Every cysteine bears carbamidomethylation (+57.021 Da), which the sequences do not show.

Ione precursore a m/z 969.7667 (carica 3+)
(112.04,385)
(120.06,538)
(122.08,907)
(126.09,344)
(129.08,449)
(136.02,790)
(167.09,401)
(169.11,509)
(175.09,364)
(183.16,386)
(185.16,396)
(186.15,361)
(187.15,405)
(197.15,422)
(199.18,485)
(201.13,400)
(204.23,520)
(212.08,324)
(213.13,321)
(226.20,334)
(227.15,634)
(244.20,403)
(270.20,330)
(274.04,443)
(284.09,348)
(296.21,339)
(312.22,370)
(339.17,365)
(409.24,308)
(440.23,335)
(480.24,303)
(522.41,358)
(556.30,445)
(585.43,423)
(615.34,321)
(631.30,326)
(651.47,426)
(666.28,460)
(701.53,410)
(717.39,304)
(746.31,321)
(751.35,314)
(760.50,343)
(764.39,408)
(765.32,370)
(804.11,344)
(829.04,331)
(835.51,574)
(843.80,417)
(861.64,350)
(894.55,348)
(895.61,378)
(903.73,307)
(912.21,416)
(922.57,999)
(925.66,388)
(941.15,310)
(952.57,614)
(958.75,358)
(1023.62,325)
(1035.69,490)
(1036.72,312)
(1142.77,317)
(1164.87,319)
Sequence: RLS[Phospho]LESEGAGEGAAAS[Phospho]PELSALEEAFR
Confidence in the match: 0.55
Close rivals: RLSLES[Phospho]EGAGEGAAAS[Phospho]PELSALEEAFR, 0.40
Positional isomers that this scan does not fully resolve.
Taxon: Homo sapiens
Neutral mass: 2906.278 Da
Matched peaks, taking the likeliest candidate: 175.09 [y1]; 522.41 [y4]; 651.47 [y5]; 764.39 [y6]; 835.51 [y7]; 922.57 [y8]; 1035.69 [y9]; 952.57 [b8]; 409.24 [a3]; 1023.62 [b9 or b21-H3PO4 2+]; 120.06 [imm F]; 1036.72 [y9 13C]

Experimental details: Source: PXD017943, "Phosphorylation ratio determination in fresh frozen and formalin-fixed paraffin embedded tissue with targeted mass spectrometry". The origin of the sample is Homo sapiens. The sample: material: formalin-fixed paraffin-embedded brain tissue; clinical group: normal brain. Source instrument: Orbitrap Fusion Lumos. Fragment m/z values are accurate only to about 0.5.